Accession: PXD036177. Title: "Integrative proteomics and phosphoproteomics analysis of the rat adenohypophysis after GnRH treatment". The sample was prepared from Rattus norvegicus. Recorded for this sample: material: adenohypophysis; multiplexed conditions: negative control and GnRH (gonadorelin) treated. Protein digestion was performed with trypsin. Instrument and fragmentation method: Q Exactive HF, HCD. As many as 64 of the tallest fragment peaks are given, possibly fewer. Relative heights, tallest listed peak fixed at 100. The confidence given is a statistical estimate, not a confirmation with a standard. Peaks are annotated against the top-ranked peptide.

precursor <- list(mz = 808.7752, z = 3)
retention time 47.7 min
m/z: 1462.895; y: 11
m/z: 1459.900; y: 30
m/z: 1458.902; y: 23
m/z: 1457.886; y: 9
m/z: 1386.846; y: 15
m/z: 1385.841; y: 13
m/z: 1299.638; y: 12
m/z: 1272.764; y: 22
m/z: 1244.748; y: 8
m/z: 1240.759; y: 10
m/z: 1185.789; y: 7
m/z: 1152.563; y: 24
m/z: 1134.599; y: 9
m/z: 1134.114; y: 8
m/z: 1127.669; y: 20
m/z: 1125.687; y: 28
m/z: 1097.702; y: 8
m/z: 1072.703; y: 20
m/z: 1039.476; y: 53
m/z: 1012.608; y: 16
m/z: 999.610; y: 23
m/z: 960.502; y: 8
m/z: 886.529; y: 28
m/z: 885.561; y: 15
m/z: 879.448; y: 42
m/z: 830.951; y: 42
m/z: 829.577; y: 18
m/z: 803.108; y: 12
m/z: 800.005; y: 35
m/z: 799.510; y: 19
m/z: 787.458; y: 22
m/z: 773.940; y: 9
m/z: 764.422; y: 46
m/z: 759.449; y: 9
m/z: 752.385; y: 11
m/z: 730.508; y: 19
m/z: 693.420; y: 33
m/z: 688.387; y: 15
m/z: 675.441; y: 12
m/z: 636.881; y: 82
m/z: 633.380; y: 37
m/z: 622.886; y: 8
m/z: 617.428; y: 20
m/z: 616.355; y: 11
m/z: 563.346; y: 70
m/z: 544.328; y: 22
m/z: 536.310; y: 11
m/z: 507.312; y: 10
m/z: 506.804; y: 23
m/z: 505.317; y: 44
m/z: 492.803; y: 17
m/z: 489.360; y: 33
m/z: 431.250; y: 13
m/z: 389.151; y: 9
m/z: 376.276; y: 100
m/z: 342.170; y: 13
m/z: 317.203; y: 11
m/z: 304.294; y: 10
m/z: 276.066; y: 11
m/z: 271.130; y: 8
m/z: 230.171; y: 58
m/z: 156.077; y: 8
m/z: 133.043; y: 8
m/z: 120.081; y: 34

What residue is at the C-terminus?
Lysine (K).

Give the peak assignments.
120.081	imm. F
133.043	imm. C(cam)
230.171	tag ion
276.066	int C(+57.02)D
376.276	y(1)
389.151	int LC(+57.02)D
505.317	y(2)
506.804	b(7)++
563.346	b(8)++
616.355	y(3)-NH3
633.380	y(3)
636.881	b(9)++
693.420	b(10)++
764.422	y(4)
803.108	precursor-NH3+++
830.951	b(12)++
879.448	y(5)
960.502	b(14)++
1012.608	b(7)
1039.476	y(6)
1125.687	b(8)
1152.563	y(7)
1272.764	b(9)
1299.638	y(8)
1385.841	b(10)
1386.846	b(10) iso1

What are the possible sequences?
(+229.16)-IRPESSILFLC(+57.02)DMQEK(+229.16), probability 0.99

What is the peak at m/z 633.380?
m/z 633.380 is identified as y(3), representing the last 3 residues (QEK), charge 1+.

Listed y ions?
y1, y2, y3, y4, y5, y6, y7 and y8.

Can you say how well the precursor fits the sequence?
The calculated m/z equals 808.7726; accordingly, the error equals +3.3 ppm.

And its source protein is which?
Isochorismatase domain containing 2A (Isoc2a, A0A8I6GL72), residues 11 to 26.